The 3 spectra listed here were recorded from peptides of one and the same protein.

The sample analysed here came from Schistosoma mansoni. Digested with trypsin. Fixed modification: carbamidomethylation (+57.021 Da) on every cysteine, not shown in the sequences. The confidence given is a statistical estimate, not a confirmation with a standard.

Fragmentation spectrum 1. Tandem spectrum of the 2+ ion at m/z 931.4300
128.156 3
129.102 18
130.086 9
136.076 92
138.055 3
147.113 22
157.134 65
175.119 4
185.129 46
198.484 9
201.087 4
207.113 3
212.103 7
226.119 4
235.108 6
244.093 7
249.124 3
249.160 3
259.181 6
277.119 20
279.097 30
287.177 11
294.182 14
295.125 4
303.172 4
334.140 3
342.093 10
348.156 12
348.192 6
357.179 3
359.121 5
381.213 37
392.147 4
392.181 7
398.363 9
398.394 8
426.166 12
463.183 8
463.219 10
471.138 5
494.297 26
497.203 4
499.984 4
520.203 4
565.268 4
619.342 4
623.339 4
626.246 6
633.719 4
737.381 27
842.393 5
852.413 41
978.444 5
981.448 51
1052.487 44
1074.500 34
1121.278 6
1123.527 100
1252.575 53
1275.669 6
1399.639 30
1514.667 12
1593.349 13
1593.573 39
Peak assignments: y1 +K 147.113, y2 +F 294.182, y3 +S 381.213, y4 +L 494.297, y5 +E 623.339, y6 +N 737.381, y7 +D 852.413, y8 +E 981.448, y9 +A 1052.487, y10 +A 1123.527, y11 +E 1252.575, y12 +F 1399.639, y13 +D 1514.667, b2 +AL 185.129, b3 +Y 348.192, b4 +D 463.219, y1-18 129.102, y1-17 130.086, a2 157.134, int. EA 201.087, int. SF-28 207.113, int. SF 235.108, int. NE 244.093, int. FE-28 249.124, int. FE 277.119, int. YD 279.097, int. FEA 348.156, int. NEL 357.179, int. EDN 359.121, int. DFE 392.147, int. LYD 392.181, int. YDF 426.166, int. DFEA 463.183, imm. Y 136.076
Call: ALYDFEAAEDNELSFK (high)

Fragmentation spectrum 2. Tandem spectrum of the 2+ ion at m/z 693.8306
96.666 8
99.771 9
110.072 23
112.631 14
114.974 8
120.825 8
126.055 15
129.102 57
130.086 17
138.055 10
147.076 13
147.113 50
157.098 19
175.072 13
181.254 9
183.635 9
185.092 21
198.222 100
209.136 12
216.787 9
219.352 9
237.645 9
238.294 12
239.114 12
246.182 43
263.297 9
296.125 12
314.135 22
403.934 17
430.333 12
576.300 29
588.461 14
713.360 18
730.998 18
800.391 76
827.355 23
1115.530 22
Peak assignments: y1 +K 147.113, y2 +V 246.182, y5 +NTD 576.300, y6 +H 713.360, y7 +S 800.391, y10 +SEV 1115.530, b2 +SS 175.072, y1-18 129.102, y1-17 130.086, a2 147.076, int. PSE-18 296.125, int. PSE 314.135, imm. H 110.072
Call: SSPSEVSHNTDVK (high)

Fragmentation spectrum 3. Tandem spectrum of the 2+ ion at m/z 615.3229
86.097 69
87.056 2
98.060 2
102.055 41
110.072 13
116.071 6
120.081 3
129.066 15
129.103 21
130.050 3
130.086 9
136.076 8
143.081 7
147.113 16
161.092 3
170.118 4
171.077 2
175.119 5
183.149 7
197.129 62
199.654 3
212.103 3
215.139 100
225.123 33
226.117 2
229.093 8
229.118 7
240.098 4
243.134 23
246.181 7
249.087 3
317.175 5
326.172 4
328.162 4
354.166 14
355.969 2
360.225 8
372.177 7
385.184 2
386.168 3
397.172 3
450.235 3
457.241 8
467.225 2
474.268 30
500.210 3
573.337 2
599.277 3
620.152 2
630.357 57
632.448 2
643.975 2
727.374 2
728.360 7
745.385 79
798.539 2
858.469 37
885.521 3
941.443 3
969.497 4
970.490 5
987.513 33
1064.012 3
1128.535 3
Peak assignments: y1 +K 147.113, y2 +V 246.181, y3 +N 360.225, y4 +N 474.268, y5 +V 573.337, y6 +G 630.357, y7 +D 745.385, y8 +L 858.469, y9 +E 987.513, b2 +EI 243.134, b3 +E 372.177, y1-18 129.103, y1-17 130.086, y4-17 457.241, y7-18 727.374, y7-17 728.360, y9-18 969.497, y9-17 970.490, b2-18 225.123, b3-18 354.166, a1 102.055, a2 215.139, int. NN 229.093, int. LD 229.118, int. VNN 328.162, int. GVNN 385.184, int. DGVN 386.168, imm. L/I 86.097, imm. N 87.056
Call: EIELDGVNNVK (high)

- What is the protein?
  Putative signal transducing adapter molecule (Stam) (G4VN39).

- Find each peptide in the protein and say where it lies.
  ALYDFEAAEDNELSFK (235-250), EIELDGVNNVK (285-295), SSPSEVSHNTDVK (296-308).

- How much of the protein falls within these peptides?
  Coverage = 40/570 residues = 7%.